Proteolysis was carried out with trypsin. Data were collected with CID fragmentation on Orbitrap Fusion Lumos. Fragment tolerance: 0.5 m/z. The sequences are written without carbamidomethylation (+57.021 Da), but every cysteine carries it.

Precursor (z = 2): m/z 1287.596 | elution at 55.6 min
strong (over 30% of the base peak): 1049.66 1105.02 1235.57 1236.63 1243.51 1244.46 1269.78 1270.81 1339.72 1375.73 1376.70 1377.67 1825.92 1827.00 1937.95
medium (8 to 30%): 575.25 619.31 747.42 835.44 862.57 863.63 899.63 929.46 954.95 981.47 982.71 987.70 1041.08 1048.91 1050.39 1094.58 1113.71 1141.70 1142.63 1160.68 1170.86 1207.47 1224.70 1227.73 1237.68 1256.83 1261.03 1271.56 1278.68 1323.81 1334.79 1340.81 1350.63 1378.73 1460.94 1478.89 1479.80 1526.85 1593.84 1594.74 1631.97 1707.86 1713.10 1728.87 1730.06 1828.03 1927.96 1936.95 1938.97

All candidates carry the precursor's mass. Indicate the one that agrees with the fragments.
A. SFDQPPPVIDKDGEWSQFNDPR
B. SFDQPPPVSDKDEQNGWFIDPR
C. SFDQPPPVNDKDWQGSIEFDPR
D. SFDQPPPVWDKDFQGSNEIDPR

SFDQPPPVIDKDGEWSQFNDPR, listed as A. Number of matched b and y ions: 15 for A, 7 for B, 10 for C and 5 for D.

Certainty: almost certain, 99%
Marked peaks: {"575.25": "b5", "863.63": "y7", "981.47": "b9", "1049.66": "y8", "1160.68": "y9-H2O", "1170.86": "y20^2", "1224.70": "b11", "1235.57": "y10", "1236.63": "y10 M+1", "1244.46": "y21^2", "1278.68": "precursor-H2O^2", "1339.72": "b12", "1340.81": "b12 M+1", "1350.63": "y11", "1478.89": "y12", "1479.80": "y12 M+1", "1593.84": "y13", "1594.74": "y13 M+1"}